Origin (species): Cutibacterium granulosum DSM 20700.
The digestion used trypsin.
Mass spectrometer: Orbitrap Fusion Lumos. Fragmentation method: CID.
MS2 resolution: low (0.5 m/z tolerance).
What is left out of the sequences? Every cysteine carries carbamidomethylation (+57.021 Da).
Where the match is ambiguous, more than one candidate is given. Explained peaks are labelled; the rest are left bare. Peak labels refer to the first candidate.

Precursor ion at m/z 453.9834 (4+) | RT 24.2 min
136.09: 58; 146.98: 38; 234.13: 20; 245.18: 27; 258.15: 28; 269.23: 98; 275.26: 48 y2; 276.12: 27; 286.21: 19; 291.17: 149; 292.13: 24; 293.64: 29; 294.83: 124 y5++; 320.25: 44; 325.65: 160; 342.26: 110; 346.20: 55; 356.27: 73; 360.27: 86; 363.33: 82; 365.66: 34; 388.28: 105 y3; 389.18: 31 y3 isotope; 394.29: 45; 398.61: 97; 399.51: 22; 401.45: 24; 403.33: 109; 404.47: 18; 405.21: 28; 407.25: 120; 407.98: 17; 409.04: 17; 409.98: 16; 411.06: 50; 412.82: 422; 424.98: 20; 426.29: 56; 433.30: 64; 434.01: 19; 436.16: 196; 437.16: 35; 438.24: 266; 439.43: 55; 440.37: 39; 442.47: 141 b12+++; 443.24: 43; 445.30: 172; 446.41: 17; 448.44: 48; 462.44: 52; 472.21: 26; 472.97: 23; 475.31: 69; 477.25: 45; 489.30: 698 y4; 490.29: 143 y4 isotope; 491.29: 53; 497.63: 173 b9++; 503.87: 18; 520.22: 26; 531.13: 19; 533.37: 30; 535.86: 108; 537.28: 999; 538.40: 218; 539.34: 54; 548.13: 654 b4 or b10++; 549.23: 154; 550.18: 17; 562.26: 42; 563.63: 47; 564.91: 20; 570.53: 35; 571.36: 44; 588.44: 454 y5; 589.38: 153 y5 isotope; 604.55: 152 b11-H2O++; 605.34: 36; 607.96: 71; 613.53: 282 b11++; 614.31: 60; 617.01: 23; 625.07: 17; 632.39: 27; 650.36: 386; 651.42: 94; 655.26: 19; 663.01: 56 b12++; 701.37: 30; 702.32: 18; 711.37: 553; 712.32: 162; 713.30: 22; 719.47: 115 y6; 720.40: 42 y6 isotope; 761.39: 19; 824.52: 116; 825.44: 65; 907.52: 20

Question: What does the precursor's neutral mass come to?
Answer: 1811.904 Da, obtained as 4 × (m/z − 1.00728).

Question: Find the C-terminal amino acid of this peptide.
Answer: K, lysine.

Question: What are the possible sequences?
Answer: LHCHSTTGVTMVTLQK
Assignment confidence: firm

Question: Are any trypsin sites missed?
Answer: Zero.

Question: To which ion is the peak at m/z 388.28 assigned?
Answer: At m/z 388.28: y3, corresponding to the last 3 residues (LQK), charge 1+.

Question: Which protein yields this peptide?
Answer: Oxaloacetate decarboxylase (H641_04583, U1FCV3), residues 205 to 220.